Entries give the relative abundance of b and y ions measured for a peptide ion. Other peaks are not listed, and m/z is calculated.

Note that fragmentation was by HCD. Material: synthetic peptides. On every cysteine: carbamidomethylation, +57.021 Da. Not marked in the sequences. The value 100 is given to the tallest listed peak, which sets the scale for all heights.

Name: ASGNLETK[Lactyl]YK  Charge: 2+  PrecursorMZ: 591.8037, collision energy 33
740.383	100 "y5"
611.340	87 "y4"
853.467	56 "y6"
1024.531	47 "y8"
310.176	37 "y2"
159.076	29 "b2"
510.292	29 "y3"
967.509	18 "y7"
330.141	15 "b4"
147.113	14 "y1"
1111.563	10 "y9"
443.225	8 "b5"
216.098	2 "b3"
427.237	2 "y6²⁺"

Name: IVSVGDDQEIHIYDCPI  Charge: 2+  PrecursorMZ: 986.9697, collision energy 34
229.155	100 "y2"
213.160	42 "b2"
300.192	23 "b3"
917.419	15 "y7"
1574.679	14 "y13"
389.185	12 "y3"
1193.580	12 "b11"
1760.780	9 "y15"
1306.664	7 "b12"
1584.754	5 "b14"
1673.748	4 "y14"
1744.785	4 "b15"
1030.503	3 "y8"
1402.631	3 "y11"
1469.727	3 "b13"
943.437	3 "b9"
1287.604	2 "y10"
1159.545	2 "y9"
1517.658	2 "y12"
132.102	2 "y1"
456.282	1 "b5"

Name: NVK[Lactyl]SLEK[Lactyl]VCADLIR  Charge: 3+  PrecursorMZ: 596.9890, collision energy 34
587.351	100 "y5"
516.314	85 "y4"
175.119	79 "y1"
414.235	76 "b3"
401.287	62 "y3"
743.393	41 "b6"
1046.566	37 "y8"
501.267	27 "b4"
214.119	23 "b2"
288.203	20 "y2"
943.509	16 "b7"
614.351	11 "b5"